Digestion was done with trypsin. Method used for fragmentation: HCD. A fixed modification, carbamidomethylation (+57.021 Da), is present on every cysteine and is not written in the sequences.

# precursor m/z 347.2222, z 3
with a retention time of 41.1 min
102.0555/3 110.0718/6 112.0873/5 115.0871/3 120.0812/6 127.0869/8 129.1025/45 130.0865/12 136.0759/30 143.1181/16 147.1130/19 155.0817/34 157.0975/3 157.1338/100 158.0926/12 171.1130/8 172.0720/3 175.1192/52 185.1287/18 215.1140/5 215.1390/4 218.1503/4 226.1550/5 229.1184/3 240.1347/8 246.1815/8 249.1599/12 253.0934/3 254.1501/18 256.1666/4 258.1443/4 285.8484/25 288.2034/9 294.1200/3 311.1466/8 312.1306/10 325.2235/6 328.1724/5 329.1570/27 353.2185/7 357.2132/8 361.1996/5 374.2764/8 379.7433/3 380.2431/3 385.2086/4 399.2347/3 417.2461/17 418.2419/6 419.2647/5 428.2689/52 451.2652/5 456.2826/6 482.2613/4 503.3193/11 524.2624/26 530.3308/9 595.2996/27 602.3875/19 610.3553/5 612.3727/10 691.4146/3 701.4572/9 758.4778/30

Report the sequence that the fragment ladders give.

The neutral mass is 1038.645 Da for the 3+ precursor at m/z 347.2222.

y-ion ladder, read starting at the C-terminus, from H2O plus a proton (19.018):
y1 147.1130: +128.0952 = K
y2 246.1815: +99.0685 = V
y3 374.2764: +128.0949 = K
y4 503.3193: +129.0429 = E
y5 602.3875: +99.0682 = V
y6 701.4572: +99.0697 = V
y7 758.4778: +57.0206 = G
The whole peptide (MH+) lies 281.17 above the last y ion, matching a gap, not read here

What the steps support is <gap 281.17>GVVEKVK; they leave the rest open.

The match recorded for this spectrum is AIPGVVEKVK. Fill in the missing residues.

AIP accounts for the 281.17 gap (calc. 281.174).
Calculated mass 1038.644 Da; observed 1038.645 Da.

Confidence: almost certain
Explained peaks:
102.0555 → immonium E
129.1025 → y1-H2O
130.0865 → y1-NH3
147.1130 → y1
157.1338 → a2
185.1287 → b2
246.1815 → y2
254.1501 → int PGV
256.1666 → int GVV
285.8484 → y8³⁺
353.2185 → int PGVV
357.2132 → int VEK
374.2764 → y3
379.7433 → y7²⁺
385.2086 → int GVVE
419.2647 → y8-H2O²⁺
428.2689 → y8²⁺
456.2826 → int VVEK
482.2613 → int PGVVE
503.3193 → y4
602.3875 → y5
610.3553 → int PGVVEK
701.4572 → y6
758.4778 → y7